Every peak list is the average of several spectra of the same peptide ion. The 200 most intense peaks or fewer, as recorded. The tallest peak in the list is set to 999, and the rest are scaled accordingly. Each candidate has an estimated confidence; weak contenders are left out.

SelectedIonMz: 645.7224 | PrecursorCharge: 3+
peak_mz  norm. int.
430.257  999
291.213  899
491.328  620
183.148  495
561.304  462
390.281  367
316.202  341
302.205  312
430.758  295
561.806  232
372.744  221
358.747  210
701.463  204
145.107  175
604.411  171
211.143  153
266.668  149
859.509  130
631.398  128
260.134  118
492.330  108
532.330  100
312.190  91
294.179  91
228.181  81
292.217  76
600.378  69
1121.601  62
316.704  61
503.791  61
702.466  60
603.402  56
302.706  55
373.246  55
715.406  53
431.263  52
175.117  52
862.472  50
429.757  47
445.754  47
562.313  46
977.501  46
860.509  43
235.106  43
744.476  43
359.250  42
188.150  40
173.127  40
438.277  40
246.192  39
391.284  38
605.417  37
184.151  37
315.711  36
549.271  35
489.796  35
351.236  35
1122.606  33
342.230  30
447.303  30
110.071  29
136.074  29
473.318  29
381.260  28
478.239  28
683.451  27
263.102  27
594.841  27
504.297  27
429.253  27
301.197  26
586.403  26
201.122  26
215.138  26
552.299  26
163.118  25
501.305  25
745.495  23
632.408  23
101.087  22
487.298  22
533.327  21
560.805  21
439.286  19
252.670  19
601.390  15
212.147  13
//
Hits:
- (itraq4)-DK(itraq4)VIDFDLPITVK(itraq4) (0.99)
Modified residues: an iTRAQ 4-plex tag on the N-terminus, an iTRAQ 4-plex tag on K2 and an iTRAQ 4-plex tag on K13 | Chemical formula: C82[13C]9H151N18[15N]3O24 | Calculated monoisotopic mass: 1934.1454 Da
Fragment ions: y1 at 291.213, y2 at 390.281, y3 at 491.328, y4 at 604.411, y5 at 701.463, y5++ at 351.236, b1 at 260.134, b2 at 532.330, b2++ at 266.668, b3 at 631.398, b3++ at 316.202, b4 at 744.476, b4++ at 372.744, b5 at 859.509, b5++ at 430.257, b6++ at 503.791, b7 at 1121.601, b7++ at 561.304, y3-H2O at 473.318, y4-H2O at 586.403, y5-H2O at 683.451, y5-H2O++ at 342.230, b7-H2O++ at 552.299, a3 at 603.402, int. TV-CO at 173.127, int. LP-CO at 183.148, int. TV at 201.122, int. LP at 211.143, int. IT at 215.138, int. DF-CO at 235.106, int. DF at 263.102, int. PIT-H2O at 294.179, int. PIT at 312.190, int. K(itraq4)VID at 600.378, tag ion at 145.107, int. LP-CO 13C at 184.151, int. LP 13C at 212.147, y1 13C at 292.217, b3++ 13C at 316.704, b4++ 13C at 373.246, y2 13C at 391.284, b5++ 13C at 430.758, b5++ 13C2 at 431.263, y3 13C at 492.330, b6++ 13C at 504.297, b2 13C at 533.327, b7++ 13C at 561.806, b7++ 13C2 at 562.313, int. K(itraq4)VID 13C at 601.390, y4 13C at 605.417, b3 13C at 632.408, y5 13C at 702.466, b5 13C at 860.509, b7 13C at 1122.606

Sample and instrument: organism=Arabidopsis thaliana. The fragmentation method was HCD.